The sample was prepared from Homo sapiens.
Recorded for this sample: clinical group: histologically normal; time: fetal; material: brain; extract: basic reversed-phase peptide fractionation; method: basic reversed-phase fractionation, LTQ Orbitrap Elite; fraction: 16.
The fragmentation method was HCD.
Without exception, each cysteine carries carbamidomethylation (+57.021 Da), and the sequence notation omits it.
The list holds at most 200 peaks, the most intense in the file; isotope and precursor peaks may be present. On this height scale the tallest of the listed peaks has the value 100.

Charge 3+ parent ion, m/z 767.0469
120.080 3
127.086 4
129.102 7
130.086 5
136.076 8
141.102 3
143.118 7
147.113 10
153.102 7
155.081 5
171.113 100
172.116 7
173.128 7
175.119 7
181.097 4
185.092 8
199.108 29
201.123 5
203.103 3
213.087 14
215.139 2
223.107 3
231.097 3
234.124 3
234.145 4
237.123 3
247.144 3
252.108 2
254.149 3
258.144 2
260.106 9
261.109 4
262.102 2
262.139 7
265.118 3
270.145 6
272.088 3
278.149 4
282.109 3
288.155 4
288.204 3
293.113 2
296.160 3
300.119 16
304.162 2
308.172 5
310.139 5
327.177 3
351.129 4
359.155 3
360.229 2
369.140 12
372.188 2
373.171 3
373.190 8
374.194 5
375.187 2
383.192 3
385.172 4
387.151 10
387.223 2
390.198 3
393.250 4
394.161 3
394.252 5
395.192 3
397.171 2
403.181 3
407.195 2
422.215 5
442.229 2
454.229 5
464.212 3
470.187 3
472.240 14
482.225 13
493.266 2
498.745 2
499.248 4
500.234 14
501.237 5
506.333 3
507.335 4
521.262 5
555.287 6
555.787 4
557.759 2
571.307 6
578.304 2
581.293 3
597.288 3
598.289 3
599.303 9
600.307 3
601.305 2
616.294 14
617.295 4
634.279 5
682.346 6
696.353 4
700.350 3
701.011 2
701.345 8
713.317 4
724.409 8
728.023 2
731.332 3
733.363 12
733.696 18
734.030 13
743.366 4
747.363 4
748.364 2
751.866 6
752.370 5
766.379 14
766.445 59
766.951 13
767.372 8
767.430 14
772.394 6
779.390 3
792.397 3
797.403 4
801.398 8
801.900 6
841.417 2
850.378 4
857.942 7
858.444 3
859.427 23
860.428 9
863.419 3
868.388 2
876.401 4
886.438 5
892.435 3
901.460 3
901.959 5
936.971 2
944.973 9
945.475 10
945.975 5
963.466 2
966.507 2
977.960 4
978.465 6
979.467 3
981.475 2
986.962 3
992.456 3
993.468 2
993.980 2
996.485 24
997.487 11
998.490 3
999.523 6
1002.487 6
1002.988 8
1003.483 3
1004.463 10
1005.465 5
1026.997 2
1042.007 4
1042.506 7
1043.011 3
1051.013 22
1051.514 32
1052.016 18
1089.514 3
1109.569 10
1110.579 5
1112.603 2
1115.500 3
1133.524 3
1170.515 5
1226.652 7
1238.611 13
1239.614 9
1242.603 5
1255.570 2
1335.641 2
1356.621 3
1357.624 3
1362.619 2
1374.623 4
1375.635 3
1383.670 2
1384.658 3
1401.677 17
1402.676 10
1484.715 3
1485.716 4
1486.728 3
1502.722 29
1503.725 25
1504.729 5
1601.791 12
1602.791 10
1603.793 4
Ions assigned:
m/z 147.113: y1 +K
m/z 262.139: y2 +D
m/z 390.198: y3 +Q
m/z 616.294: y5 +PE
m/z 772.394: y6 +R
m/z 859.427: y7 +S
m/z 996.485: y8 +H
m/z 498.745: y8++
m/z 1109.569: y9 +L
m/z 555.287: y9++
m/z 1238.611: y10 +E
m/z 1401.677: y11 +Y
m/z 701.345: y11++
m/z 1502.722: y12 +T
m/z 751.866: y12++
m/z 1601.791: y13 +V
m/z 801.398: y13++
m/z 857.942: y14++ +L
m/z 901.460: y15++ +S
m/z 944.973: y16++ +S
m/z 1002.487: y17++ +D
m/z 1051.013: y18++ +P
m/z 701.011: y18+++
m/z 733.363: y19+++ +P
m/z 199.108: b2 +TP
m/z 296.160: b3 +P
m/z 797.403: b8
m/z 129.102: y1-H2O
m/z 130.086: y1-NH3
m/z 372.188: y3-H2O
m/z 373.171: y3-NH3
m/z 841.417: y7-H2O
m/z 978.465: y8-H2O
m/z 1383.670: y11-H2O
m/z 1384.658: y11-NH3
m/z 1484.715: y12-H2O
m/z 792.397: y13-H2O++
m/z 1042.007: y18-H2O++
m/z 1042.506: y18-NH3++
m/z 181.097: b2-H2O
m/z 278.149: b3-H2O
m/z 779.390: b8-H2O
m/z 171.113: a2
m/z 173.128: int. SL-CO
m/z 185.092: int. PD-CO
m/z 201.123: int. SL
m/z 213.087: int. PD
m/z 237.123: int. TY-CO
m/z 265.118: int. TY
m/z 270.145: int. SSL-H2O
m/z 282.109: int. PDS-H2O
m/z 288.155: int. SSL
m/z 293.113: int. YE
m/z 300.119: int. PDS
m/z 310.139: int. PPD
m/z 387.151: int. PDSS
m/z 387.223: int. SSLV
m/z 394.161: int. TYE
m/z 397.171: int. PPDS
m/z 403.181: int. DSSL
m/z 470.187: int. PEQD
m/z 500.234: int. PDSSL
m/z 597.288: int. PPDSSL
m/z 599.303: int. PDSSLV
m/z 136.076: immonium Y
m/z 172.116: a2 isotope
m/z 501.237: int. PDSSL isotope
m/z 555.787: y9++ isotope
m/z 600.307: int. PDSSLV isotope
m/z 601.305: int. PDSSLV 2nd isotope
m/z 617.295: y5 isotope
m/z 733.696: y19+++ isotope
m/z 734.030: y19+++ 2nd isotope
m/z 752.370: y12++ isotope
m/z 801.900: y13++ isotope
m/z 858.444: y14++ isotope
m/z 860.428: y7 isotope
m/z 901.959: y15++ isotope
m/z 945.475: y16++ isotope
m/z 945.975: y16++ 2nd isotope
m/z 979.467: y8-H2O isotope
m/z 997.487: y8 isotope
m/z 998.490: y8 2nd isotope
m/z 1002.988: y17++ isotope
m/z 1003.483: y17++ 2nd isotope
m/z 1043.011: y18-NH3++ isotope
m/z 1051.514: y18++ isotope
m/z 1052.016: y18++ 2nd isotope
m/z 1110.579: y9 isotope
m/z 1239.614: y10 isotope
m/z 1402.676: y11 isotope
m/z 1485.716: y12-H2O isotope
m/z 1486.728: y12-H2O 2nd isotope
m/z 1503.725: y12 isotope
m/z 1504.729: y12 2nd isotope
m/z 1602.791: y13 isotope
m/z 1603.793: y13 2nd isotope
Top candidate: TPPDSSLVTYELHSRPEQDK (0.99)
Formula: C99H155N27O36; Mass error: +2.6 ppm; Organism: Homo sapiens; Neutral mass: 2298.119 Da; Stretches of unproven order: P16-E17